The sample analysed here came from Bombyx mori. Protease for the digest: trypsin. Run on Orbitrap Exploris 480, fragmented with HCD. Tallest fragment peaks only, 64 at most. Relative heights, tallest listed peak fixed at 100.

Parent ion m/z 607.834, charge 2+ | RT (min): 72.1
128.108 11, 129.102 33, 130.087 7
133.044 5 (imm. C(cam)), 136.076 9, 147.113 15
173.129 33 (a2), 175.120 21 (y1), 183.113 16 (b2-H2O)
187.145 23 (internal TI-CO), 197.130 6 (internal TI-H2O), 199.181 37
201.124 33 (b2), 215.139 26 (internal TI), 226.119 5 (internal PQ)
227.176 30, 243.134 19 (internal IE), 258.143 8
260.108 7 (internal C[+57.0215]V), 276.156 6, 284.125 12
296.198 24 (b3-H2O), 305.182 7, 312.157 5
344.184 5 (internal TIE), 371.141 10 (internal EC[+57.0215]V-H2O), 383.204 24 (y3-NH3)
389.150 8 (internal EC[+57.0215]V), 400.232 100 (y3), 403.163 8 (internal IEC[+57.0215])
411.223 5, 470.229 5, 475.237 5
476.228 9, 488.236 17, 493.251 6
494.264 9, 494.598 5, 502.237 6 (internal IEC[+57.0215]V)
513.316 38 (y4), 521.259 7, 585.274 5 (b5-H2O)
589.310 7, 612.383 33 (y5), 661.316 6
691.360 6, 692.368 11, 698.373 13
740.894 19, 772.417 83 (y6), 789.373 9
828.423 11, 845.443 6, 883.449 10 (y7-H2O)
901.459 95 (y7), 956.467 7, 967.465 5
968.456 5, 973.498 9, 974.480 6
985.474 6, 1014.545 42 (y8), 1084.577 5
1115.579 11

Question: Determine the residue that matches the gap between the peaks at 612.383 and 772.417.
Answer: The spacing comes out at 160.034. That corresponds to cysteine (C) with carbamidomethylation, residue mass 160.031.

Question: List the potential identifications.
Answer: VTIEC[+57.0215]VIPQR [99%]

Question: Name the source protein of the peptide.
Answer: K Homology domain-containing protein (A0A8R2QUL6), residues 868 to 877.

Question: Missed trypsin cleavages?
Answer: Count: 0.